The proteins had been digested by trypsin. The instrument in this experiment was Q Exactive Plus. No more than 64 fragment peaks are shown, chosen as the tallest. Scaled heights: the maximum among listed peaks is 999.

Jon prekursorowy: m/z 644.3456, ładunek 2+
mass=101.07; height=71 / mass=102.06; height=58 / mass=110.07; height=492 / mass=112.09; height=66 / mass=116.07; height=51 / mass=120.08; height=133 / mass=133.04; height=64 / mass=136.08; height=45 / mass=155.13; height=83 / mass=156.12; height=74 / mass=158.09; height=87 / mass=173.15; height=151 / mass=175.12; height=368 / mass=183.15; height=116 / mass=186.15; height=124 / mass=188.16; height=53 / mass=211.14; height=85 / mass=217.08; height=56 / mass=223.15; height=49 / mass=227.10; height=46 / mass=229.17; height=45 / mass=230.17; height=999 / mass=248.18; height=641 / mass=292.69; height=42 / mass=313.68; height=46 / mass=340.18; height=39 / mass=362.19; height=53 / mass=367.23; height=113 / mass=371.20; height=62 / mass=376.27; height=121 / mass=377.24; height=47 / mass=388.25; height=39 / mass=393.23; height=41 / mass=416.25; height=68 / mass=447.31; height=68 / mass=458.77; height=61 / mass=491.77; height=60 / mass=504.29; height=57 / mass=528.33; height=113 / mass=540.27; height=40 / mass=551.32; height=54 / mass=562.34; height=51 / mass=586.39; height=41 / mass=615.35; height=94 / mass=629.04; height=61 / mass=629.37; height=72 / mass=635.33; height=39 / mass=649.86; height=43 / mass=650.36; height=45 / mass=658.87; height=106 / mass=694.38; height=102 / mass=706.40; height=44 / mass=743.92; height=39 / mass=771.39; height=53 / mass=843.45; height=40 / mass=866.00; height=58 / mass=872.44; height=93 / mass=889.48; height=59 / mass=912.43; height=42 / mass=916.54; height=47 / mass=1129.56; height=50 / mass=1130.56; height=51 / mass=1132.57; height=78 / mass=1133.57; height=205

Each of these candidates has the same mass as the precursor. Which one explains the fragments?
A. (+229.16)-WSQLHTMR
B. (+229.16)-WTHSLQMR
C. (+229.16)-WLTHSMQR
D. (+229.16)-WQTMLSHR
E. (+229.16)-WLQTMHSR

B fits best. Counting the matched b and y ions gives 4 for A, 6 for B, 3 for C, 4 for D and 4 for E.

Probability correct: 0.99
Annotated peaks:
m/z 101.07: imm. Q
m/z 110.07: imm. H
m/z 112.09: imm. R-NH3
m/z 158.09: y1-NH3
m/z 175.12: y1
m/z 230.17: tag ion
m/z 362.19: b4-H2O(2+)
m/z 371.20: b4(2+)
m/z 388.25: a1
m/z 416.25: b1
m/z 491.77: b6(2+)
m/z 771.39: y6
m/z 872.44: y7